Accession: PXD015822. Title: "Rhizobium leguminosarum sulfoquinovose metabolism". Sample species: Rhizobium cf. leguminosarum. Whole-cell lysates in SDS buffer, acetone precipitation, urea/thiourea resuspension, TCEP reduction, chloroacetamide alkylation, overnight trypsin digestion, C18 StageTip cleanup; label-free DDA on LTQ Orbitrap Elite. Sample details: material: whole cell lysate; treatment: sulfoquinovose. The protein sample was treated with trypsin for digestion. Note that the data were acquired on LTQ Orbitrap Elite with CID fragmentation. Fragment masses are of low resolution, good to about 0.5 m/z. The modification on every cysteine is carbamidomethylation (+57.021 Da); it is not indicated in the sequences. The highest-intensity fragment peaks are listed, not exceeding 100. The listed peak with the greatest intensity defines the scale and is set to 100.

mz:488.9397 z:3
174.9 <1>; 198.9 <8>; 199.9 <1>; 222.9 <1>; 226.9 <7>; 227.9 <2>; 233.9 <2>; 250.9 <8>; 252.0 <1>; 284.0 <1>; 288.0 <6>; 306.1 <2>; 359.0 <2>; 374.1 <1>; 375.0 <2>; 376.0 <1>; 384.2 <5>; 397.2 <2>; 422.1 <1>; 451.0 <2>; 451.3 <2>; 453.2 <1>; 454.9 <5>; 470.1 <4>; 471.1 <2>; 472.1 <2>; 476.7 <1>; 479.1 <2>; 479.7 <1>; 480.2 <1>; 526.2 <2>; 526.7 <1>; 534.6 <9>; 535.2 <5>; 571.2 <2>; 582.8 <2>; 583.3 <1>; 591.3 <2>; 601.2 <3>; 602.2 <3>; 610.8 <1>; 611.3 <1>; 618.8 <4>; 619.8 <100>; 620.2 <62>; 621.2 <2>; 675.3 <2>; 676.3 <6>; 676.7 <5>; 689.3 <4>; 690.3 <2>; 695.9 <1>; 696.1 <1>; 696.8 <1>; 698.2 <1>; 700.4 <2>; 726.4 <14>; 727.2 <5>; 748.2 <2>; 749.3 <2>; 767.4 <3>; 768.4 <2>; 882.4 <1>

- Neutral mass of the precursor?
  Using (m/z − 1.00728) × 3, the mass is 1463.797 Da.

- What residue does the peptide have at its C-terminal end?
  Residue: lysine (K).

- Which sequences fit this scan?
  IIGISVDPVESHAK
Posterior probability: 0.99

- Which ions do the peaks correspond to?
  198.9 b4(2+) or a2; 250.9 y7-NH3(3+) or y7-H2O(3+); 384.2 y7(2+); 534.6 y10(2+); 591.3 y11(2+); 619.8 y12(2+); 676.3 y13(2+); 767.4 y7; 768.4 y7 13C